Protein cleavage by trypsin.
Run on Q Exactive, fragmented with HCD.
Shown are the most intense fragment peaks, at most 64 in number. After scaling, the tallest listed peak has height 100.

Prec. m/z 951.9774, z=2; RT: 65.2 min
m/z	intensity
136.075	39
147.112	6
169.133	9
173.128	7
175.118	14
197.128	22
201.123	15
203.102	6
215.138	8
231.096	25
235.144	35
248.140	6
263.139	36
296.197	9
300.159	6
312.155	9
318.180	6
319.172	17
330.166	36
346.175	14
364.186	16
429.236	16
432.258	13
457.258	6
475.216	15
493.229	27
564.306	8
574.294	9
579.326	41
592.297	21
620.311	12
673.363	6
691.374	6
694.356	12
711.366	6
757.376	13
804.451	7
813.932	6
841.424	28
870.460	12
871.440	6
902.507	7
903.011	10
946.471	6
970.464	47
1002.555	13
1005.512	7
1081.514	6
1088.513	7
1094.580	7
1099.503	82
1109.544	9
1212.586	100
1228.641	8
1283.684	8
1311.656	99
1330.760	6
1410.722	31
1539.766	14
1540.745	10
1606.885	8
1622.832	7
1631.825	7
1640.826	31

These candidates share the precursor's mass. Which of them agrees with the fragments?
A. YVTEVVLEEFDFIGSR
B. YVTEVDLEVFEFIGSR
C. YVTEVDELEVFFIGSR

A, YVTEVVLEEFDFIGSR. How many b and y ions match? 20 for A, 13 for B and 13 for C.

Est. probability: 0.99
Peak annotations: 1212.586 is y10, 1311.656 is y11, 1099.503 is y9, 970.464 is y8, 579.326 is y5, 136.075 is immonium Y, 330.166 is internal VTE, 263.139 is b2, 235.144 is a2, 1640.826 is y14, 1410.722 is y12, 841.424 is y7, 493.229 is b4, 231.096 is internal TE, 592.297 is b5, 319.172 is y3, 429.236 is internal VTEV, 364.186 is b3, 201.123 is internal VT, 475.216 is b4-H2O, 175.118 is y1, 346.175 is b3-H2O, 1539.766 is y13, 432.258 is y4, 694.356 is y6, 870.460 is y15^2+, 574.294 is b5-H2O, 312.155 is internal VTE-H2O, 564.306 is a5, 173.128 is internal VT-CO, 804.451 is b7, 1622.832 is y14-H2O, 203.102 is internal TE-CO, 1081.514 is y9-H2O, 691.374 is b6, 318.180 is internal FIG, 673.363 is b6-H2O